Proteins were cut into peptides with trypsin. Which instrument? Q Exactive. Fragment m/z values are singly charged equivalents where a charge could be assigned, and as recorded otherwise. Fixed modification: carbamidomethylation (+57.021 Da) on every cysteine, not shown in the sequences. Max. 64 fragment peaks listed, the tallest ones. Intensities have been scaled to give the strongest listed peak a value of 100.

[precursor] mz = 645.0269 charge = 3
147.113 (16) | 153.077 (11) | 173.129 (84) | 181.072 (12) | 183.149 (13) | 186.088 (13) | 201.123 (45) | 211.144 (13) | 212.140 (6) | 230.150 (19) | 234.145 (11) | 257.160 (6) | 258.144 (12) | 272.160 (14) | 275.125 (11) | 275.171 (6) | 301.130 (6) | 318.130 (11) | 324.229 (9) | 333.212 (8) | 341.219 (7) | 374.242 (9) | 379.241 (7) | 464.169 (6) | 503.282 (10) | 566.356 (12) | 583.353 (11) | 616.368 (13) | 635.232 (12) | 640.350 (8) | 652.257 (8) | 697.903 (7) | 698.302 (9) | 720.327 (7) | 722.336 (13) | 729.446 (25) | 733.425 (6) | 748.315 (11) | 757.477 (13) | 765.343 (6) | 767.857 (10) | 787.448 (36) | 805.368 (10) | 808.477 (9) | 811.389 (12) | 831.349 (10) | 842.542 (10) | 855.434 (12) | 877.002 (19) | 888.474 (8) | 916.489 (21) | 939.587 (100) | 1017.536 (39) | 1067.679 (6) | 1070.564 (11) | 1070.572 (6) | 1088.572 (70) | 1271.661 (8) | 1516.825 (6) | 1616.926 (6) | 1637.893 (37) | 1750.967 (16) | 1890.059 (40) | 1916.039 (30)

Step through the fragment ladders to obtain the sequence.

In neutral form, the 3+ precursor at m/z 645.0269 has a mass of 1932.059 Da.

y series from the C-terminal end, starting value H2O + H+ (19.018):
y1 147.113: +128.095 = K
y2 275.171: +128.058 = Q
y3 374.242: +99.071 = V
y4 503.282: +129.040 = E
y5 616.368: +113.086 = L/I
y6 729.446: +113.078 = L/I
y7 842.542: +113.096 = L/I
y8 939.587: +97.045 = P
y9 1067.679: +128.092 = K
What is left from the last y ion to MH+: 865.39 = a gap of unknown composition

The b series goes from the N-terminus, and its starting value is a proton (1.007):
b1 181.072: +180.065 = H with the terminal +43.01
b2 318.130: +137.058 = H
b(n) 652.257: +334.127 = a gap of unknown composition
b(n) 765.343: +113.086 = L/I

Given the precursor mass, the b ion at 765.343 and the y ion at 1067.679 break bonds that are 101.05 apart: T

These singly charged ions give only part of the sequence: (carb)-HH<gap 334.127>LTKPLLLEVQK. Any L could be I.

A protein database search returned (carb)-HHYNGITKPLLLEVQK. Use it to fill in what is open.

The gap of 334.127 is YNG, calculated 334.128.
Total: 1932.058 Da calculated, 1932.059 Da from the precursor.

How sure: 85%
Annotation: 147.113 is y1, 153.077 is a1, 181.072 is b1, 257.160 is y2-H2O, 258.144 is y2-NH3, 272.160 is int(GIT), 275.171 is y2, 318.130 is b2, 324.229 is int(PLL), 374.242 is y3, 503.282 is y4, 566.356 is int(PLLLE), 616.368 is y5, 635.232 is b5-NH3, 652.257 is b5, 729.446 is y6, 748.315 is b6-NH3, 765.343 is b6, 808.477 is y14²⁺, 842.542 is y7, 877.002 is y15²⁺, 939.587 is y8, 1067.679 is y9